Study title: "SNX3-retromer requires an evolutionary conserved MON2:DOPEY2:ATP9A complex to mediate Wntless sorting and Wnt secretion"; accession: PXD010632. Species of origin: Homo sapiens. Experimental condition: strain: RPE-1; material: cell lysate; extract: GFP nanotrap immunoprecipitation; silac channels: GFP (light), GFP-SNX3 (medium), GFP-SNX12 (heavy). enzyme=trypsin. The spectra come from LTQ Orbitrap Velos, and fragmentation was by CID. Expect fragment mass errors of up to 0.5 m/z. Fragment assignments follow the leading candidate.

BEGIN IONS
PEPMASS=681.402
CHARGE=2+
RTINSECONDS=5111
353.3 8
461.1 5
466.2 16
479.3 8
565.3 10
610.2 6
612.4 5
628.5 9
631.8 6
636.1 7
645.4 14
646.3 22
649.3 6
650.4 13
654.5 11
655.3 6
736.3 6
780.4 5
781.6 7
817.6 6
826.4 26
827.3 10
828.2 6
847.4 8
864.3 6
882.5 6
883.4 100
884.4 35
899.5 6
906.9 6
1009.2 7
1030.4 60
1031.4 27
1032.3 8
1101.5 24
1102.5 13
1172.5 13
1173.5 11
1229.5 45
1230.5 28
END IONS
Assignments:
y3	353.3
b5-H2O	461.1
y4	466.2
b5	479.3
y5	565.3
b8-NH3	780.4
y7	826.4
y7 13C	827.3
y8	883.4
y8 13C	884.4
y9	1030.4
y9 13C	1031.4
y10	1101.5
y10 13C	1102.5
y11	1172.5
y11 13C	1173.5
y12	1229.5
y12 13C	1230.5
Candidates, best first:
  K(+4)GAAFGFNVIATR(+6) (confidence 0.99)
Mods: a SILAC label on K1 and a heavy SILAC label on R13 | Theoretical neutral mass: 1360.7861 Da | Intensity explained: 71% | Cleavages seen: 9 of 12 | Protein: Proteasome adapter and scaffold protein ECM29 (ECPAS, Q5VYK3) | Position in protein: 1099-1111 | Measured neutral mass: 1360.789 Da